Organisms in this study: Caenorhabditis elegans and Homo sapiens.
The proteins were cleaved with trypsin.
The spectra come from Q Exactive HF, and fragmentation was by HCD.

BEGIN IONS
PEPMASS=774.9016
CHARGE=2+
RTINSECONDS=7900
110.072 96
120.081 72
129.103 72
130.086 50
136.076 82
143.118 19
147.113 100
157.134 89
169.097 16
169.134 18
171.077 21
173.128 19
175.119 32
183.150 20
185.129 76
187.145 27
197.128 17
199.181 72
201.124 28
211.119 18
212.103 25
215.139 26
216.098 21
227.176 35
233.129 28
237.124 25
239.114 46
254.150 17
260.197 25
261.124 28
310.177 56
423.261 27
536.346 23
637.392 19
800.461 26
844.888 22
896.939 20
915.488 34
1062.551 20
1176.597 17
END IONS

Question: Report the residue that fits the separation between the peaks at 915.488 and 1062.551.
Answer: The spacing comes out at 147.063. That corresponds to phenylalanine (F), residue mass 147.068.

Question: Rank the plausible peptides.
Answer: LASTNFDYTLLYK
Confidence in the match: 99%

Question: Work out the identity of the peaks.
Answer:
mz,ion
120.08,Imm-F
129.10,y(1)-H2O
130.09,y(1)-NH3
136.08,Imm-Y
147.11,y(1)
157.13,a(2)
185.13,b(2)
187.15,internal-TL-CO
197.13,internal-TL-H2O
199.18,internal-LL-CO
215.14,internal-TL
216.10,internal-TN
227.18,internal-LL
254.15,b(3)-H2O
310.18,y(2)
423.26,y(3)
536.35,y(4)
637.39,y(5)
800.46,y(6)
915.49,y(7)
1062.55,y(8)
1176.60,y(9)

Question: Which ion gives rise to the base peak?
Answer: m/z 147.113 represents y(1), namely the last residue (K), charge 1+.

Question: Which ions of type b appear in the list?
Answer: b2.